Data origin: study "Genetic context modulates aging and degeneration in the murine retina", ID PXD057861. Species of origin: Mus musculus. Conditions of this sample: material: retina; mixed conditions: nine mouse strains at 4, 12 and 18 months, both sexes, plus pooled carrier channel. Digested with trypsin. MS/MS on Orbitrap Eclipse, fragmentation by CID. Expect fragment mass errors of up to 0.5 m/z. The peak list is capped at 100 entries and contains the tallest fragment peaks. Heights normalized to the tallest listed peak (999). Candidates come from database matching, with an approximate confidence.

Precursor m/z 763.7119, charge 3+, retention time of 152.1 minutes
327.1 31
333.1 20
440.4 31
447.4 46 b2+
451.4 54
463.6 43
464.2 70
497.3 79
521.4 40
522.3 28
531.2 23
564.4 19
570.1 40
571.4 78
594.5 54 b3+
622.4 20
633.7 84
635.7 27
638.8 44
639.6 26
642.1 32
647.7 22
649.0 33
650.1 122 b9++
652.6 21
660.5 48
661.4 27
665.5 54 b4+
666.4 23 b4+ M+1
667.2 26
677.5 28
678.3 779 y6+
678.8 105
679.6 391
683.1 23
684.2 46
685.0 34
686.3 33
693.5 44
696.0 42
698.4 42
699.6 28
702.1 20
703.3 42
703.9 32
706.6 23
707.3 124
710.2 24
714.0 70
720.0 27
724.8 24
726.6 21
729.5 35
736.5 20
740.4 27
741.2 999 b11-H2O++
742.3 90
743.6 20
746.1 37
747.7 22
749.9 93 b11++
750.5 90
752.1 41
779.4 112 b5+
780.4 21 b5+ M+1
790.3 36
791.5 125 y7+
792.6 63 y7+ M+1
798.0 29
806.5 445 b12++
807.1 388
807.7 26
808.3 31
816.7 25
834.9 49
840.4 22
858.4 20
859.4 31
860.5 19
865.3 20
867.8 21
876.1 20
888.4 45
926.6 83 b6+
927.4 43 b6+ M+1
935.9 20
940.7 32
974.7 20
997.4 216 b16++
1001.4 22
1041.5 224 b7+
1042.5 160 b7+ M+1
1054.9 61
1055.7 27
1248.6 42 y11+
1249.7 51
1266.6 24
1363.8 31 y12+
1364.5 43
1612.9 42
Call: (+304.21)-AAFANFDPC(+57.02)SLLPGNLDY (90%)
Modified residues: a TMTpro tag on the N-terminus and carbamidomethylation on C9 | Molecular formula: C98[13C]7H154N22[15N]2O31S | Calculated monoisotopic mass: 2288.1108 Da | Precursor error: +1.3 ppm | Matched intensity: 50% | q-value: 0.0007 | Protein's organism: Mus musculus | Precursor neutral mass: 2288.114 Da | Stretches of unproven order: A1-A2, P8-C9, S10-L11, P13-L16, D17-Y18